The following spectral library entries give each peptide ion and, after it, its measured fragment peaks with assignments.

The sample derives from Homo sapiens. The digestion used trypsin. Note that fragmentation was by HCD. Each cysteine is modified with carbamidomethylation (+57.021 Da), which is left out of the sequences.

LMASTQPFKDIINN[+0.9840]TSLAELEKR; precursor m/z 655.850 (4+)
117.299 <2>,
120.082 <3> "Imm-F",
124.114 <2>,
129.103 <3>,
136.077 <2>,
169.134 <39>,
175.121 <3> "y1",
217.138 <58> "a2",
245.133 <25> "b2",
272.172 <5>,
284.011 <7>,
313.027 <7>,
314.025 <3>,
316.167 <4> "b3",
375.700 <3>,
396.519 <6>,
419.243 <5>,
429.982 <5>,
447.259 <5>,
466.456 <4>,
473.274 <4> "y8(2+)",
480.961 <4>,
496.997 <20>,
504.833 <4>,
507.977 <5>,
509.993 <5>,
523.799 <13> "y9(2+)",
574.316 <4>,
581.318 <3> "y10(2+)",
589.329 <4>,
611.252 <3>,
611.663 <5>,
620.255 <3>,
638.333 <25> "y11(2+)",
646.842 <4>,
647.348 <6>,
647.833 <4>,
649.640 <4>,
651.587 <4> "prec-NH3(4+)",
651.846 <4>,
671.341 <4>,
694.875 <6> "y12(2+)",
695.374 <6> "y12(2+)+i",
740.070 <5> "y19(3+)",
745.430 <6> "y6",
769.076 <6> "y20(3+)",
769.409 <30>,
777.389 <13>,
787.083 <6>,
787.417 <14>,
789.430 <5>,
792.757 <100> "y21(3+)",
821.872 <5>,
836.435 <18> "y22(3+)",
995.039 <6> "y17(2+)",
1101.589 <4>,
1265.978 <4>,
2228.440 <5>
Probability correct: 85%
Lower-ranked matches: LMASTQPFKDIIN[+0.9840]NTSLAELEKR (10%)